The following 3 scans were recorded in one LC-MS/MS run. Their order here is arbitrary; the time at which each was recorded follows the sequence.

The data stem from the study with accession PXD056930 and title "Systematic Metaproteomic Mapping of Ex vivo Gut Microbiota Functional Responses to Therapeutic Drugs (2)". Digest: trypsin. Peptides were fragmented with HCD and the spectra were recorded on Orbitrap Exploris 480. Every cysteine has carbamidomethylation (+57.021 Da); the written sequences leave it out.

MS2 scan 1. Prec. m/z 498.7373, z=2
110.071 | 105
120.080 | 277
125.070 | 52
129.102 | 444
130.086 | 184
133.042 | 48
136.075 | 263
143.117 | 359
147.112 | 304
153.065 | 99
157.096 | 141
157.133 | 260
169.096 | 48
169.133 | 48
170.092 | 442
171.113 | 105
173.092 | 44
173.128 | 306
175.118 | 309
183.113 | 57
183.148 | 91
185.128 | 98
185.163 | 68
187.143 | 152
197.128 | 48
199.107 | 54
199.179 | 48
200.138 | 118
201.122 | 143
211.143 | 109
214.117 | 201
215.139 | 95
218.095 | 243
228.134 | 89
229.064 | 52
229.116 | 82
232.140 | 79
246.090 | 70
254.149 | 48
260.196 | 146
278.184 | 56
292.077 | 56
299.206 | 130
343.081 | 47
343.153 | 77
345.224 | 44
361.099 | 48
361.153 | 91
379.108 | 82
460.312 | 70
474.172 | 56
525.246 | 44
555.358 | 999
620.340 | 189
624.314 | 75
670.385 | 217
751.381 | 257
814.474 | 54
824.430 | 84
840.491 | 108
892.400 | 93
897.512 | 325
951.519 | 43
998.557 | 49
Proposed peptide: NMMCSLIK (firm, 99%)
Peak assignments:
129.102,y1-H2O
130.086,y1-NH3
133.042,imm(C(cam))
147.112,y1
218.095,a2
229.064,b2-NH3
246.090,b2
260.196,y2
460.312,y4
620.340,y5
751.381,y6
Probably mixed in: VGGIDPLIGR [z=2] - b2 157.096, y1 175.118, b3 214.117, y2 232.140, y3 345.224, y5 555.358, y6 670.385, y8 840.491, y9 897.512
Eluted at 31.1 min

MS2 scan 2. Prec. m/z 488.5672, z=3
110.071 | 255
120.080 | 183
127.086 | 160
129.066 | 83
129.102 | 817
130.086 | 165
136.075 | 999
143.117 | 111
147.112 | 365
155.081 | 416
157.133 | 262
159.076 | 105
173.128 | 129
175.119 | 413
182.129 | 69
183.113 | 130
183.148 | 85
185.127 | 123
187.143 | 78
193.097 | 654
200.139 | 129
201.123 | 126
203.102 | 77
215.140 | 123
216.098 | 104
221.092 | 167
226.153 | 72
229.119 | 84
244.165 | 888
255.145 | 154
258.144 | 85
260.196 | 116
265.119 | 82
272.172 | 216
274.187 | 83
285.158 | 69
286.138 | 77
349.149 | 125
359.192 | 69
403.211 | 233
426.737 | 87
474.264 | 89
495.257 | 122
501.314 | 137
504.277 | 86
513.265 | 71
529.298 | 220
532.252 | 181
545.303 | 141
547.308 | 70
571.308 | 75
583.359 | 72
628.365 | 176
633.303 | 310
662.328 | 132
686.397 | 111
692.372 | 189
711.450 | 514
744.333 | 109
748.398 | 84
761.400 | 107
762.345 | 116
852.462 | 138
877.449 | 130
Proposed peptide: LAKEEMETEMPR (firm, 99%)
Peak assignments:
157.133,a2
175.119,y1
185.127,b2
255.145,y2-NH3
272.172,y2
403.211,y3
532.252,y4
571.308,b5
633.303,y5
744.333,y6-H2O
762.345,y6
Eluted at 20.7 min

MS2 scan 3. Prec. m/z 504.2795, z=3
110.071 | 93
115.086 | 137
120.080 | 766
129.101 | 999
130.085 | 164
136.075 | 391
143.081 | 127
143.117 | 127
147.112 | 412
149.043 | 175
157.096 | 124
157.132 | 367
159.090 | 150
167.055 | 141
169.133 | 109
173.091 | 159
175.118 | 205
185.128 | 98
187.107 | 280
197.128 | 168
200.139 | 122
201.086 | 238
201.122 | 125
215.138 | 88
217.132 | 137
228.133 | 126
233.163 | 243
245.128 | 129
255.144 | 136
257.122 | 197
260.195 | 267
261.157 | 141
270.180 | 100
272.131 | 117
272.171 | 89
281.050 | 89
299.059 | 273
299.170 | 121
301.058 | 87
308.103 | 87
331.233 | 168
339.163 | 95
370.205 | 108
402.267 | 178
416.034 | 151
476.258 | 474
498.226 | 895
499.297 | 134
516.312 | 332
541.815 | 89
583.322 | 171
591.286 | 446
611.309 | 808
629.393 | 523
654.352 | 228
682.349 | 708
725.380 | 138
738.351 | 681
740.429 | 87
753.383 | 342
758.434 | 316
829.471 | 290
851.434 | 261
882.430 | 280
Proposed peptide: DRPELAAELNAALK (firm, 99%)
Peak assignments:
129.101,y1-H2O
130.085,y1-NH3
147.112,y1
257.122,int NAA
260.195,y2
272.131,b2
299.170,int LNA
331.233,y3
370.205,int LNAA
402.267,y4
498.226,b4
516.312,y5
611.309,b5
629.393,y6
654.352,a6
682.349,b6
740.429,y7-H2O
753.383,b7
758.434,y7
829.471,y8
882.430,b8
Eluted at 39.1 min